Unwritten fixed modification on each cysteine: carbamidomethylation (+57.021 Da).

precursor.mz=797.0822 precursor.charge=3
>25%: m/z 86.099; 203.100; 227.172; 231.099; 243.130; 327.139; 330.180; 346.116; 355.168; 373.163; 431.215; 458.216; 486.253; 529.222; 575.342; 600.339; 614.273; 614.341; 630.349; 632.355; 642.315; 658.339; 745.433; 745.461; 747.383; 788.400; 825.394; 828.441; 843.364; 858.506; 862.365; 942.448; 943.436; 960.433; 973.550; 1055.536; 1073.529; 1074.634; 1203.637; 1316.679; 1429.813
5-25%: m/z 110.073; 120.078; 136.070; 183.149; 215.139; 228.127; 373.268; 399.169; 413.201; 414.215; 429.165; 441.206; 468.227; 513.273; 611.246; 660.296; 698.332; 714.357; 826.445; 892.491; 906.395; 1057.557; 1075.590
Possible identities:
* TETTNINSVIIETDIIGSDLLK: 0.90
Molecular formula: C103H177N25O39; Calculated mass: 2388.2636 Da; Intensity explained: 41%; Bond coverage: 9 of 21
Peak labels:
86.099	imm(L/I)
203.100	a2
231.099	b2
529.222	b5-18
575.342	y5
614.341	y6-18
632.355	y6
642.315	b6-18
745.433	y7
843.364	b8-18
858.506	y8
942.448	b9-18
943.436	b9-17
973.550	y9
1055.536	b10-18
1057.557	y10-17
1073.529	b10
1203.637	y11
1429.813	y13

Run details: Source organism: Homo sapiens. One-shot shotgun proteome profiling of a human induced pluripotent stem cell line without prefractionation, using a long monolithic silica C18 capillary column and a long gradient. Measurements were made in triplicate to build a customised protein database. Sample conditions: strain: 201B7 induced pluripotent stem cell line (passage 32); material: cell lysate tryptic digest. The proteins were cleaved with trypsin. Instrument used: TripleTOF 5600.